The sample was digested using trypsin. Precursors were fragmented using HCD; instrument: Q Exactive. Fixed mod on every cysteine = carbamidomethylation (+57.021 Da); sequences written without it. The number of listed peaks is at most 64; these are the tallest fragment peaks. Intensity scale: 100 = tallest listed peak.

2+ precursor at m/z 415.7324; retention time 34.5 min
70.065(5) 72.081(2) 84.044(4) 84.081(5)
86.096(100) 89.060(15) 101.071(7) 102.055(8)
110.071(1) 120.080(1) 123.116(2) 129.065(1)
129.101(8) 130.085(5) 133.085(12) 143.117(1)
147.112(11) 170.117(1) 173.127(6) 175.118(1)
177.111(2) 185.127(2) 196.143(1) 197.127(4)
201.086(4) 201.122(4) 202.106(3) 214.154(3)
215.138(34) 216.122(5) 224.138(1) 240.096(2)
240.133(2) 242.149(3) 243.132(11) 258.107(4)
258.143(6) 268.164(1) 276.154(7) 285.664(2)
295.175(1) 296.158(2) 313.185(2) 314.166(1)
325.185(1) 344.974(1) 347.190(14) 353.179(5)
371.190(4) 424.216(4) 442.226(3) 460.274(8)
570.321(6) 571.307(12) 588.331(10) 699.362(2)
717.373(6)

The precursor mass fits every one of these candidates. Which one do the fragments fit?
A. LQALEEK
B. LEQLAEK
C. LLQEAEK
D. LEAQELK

Selected: B, LEQLAEK.

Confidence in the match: almost certain, 99%
Ions assigned:
84.044	immonium E-H2O
84.081	immonium K-NH3
86.096	immonium L/I
101.071	immonium Q
102.055	immonium E
129.101	y1-H2O
130.085	y1-NH3
147.112	y1
185.127	internal LA
201.086	internal AE
214.154	internal QL-CO
215.138	a2
240.096	internal EQ-H2O
242.149	internal QL
243.132	b2
258.107	internal EQ
258.143	y2-H2O
276.154	y2
285.664	y5-H2O^2
313.185	internal QLA
347.190	y3
353.179	b3-H2O
371.190	b3
442.226	internal EQLA
460.274	y4
570.321	y5-H2O
571.307	y5-NH3
588.331	y5
699.362	y6-H2O
717.373	y6